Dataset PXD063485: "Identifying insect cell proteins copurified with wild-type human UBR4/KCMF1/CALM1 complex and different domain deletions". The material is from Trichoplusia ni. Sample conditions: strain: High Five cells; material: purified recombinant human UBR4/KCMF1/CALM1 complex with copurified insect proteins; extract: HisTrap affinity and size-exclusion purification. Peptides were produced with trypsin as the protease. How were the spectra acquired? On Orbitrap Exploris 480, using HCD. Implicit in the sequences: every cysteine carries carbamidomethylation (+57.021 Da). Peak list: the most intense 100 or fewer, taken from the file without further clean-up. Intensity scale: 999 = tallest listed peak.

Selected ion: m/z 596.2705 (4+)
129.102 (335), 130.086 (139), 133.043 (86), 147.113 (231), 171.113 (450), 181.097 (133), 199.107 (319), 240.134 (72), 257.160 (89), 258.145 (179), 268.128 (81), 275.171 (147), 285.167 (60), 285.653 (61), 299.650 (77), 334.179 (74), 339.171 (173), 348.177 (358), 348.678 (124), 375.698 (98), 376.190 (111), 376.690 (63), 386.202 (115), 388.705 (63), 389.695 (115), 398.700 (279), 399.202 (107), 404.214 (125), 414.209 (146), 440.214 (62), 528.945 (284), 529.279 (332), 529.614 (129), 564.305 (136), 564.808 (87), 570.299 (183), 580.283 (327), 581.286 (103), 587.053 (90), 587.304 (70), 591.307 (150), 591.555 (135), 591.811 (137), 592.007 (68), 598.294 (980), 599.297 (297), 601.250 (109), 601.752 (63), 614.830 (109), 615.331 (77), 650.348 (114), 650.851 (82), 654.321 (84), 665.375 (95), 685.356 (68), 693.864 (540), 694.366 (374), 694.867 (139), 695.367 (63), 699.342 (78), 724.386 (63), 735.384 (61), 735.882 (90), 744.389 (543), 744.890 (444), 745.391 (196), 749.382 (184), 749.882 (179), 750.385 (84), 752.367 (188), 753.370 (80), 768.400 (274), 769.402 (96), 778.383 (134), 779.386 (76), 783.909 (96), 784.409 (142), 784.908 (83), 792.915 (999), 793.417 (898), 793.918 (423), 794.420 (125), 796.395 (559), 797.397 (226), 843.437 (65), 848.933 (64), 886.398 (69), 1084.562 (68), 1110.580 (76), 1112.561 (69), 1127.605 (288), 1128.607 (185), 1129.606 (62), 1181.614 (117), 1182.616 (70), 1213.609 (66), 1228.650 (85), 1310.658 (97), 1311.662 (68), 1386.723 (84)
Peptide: HTDEKPFACDLCDQSFRQK (probable)
Chemical formula: C100H152N30O34S2
Calculated monoisotopic mass: 2381.0529 Da
Error: +0.0 ppm
Bond coverage: 5 of 18
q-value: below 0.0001
Protein match: Transcriptional repressor CTCFL-like (LOC113503682, A0A7E5WLA4)
Position in protein: 433-451
Taxon: Trichoplusia ni
Measured neutral mass: 2381.053 Da
Ions assigned: 129.102 y1-H2O | 130.086 y1-NH3 | 133.043 imm(C(cam)) | 147.113 y1 | 257.160 y2-H2O | 258.145 y2-NH3 | 275.171 y2 | 388.705 y6-NH3^2+ | 592.007 p-NH3^4+ | 601.250 b10^2+ | 601.752 b10^2+ M+1 | 665.375 y5 | 886.398 y14^2+